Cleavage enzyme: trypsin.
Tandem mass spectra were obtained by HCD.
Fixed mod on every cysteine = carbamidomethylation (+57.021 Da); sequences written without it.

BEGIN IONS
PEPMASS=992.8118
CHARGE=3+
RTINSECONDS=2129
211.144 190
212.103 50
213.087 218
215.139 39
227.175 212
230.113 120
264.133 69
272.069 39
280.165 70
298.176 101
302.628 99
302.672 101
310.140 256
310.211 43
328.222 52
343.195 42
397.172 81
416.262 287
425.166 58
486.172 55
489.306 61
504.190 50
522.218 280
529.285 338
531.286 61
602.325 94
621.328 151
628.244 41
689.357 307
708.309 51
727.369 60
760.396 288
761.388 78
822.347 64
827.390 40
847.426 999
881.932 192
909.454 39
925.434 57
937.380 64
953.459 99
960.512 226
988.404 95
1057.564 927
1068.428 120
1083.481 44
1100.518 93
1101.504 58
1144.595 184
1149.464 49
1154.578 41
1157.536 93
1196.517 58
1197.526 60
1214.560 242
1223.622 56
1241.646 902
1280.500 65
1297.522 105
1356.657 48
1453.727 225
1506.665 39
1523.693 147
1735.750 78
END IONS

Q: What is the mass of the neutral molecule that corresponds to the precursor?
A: First m/z − 1.00728, then × 3: 2975.414 Da.

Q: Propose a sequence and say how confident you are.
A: LLTQMDNHFGGPPDPDPSPISASADQLR
Estimated probability: 0.99
Other contenders: none found

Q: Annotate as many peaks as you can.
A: 416.26 y3 | 531.29 y4 | 602.33 y5 | 689.36 y6 | 760.40 y7 | 847.43 y8 | 960.51 y9 | 1057.56 y10 | 529.29 y10^2 | 1144.60 y11 | 1241.65 y12 | 621.33 y12^2 | 1453.73 y14 | 727.37 y14^2 | 881.93 y17^2 | 227.18 b2 | 328.22 b3 | 953.46 b8 | 1100.52 b9 | 1157.54 b10 | 1214.56 b11 | 1523.69 b14 | 310.21 b3-18 | 1197.53 b11-17 | 1506.67 b14-17 | 211.14 int PI | 212.10 int GGP | 213.09 int PD | 215.14 int LT | 230.11 int TQ | 280.17 int SPI-18 | 298.18 int SPI | 310.14 int PPD | 343.20 int LTQ | 397.17 int PDPS | 425.17 int PDPD | 522.22 int PPDPD

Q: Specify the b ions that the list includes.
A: b2, b3, b8, b9, b10, b11 and b14.

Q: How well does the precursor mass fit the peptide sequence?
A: +1.8 ppm, based on a calculated m/z of 992.8101.

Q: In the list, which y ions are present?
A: y3, y4, y5, y6, y7, y8, y9, y10, y11, y12, y14 and y17.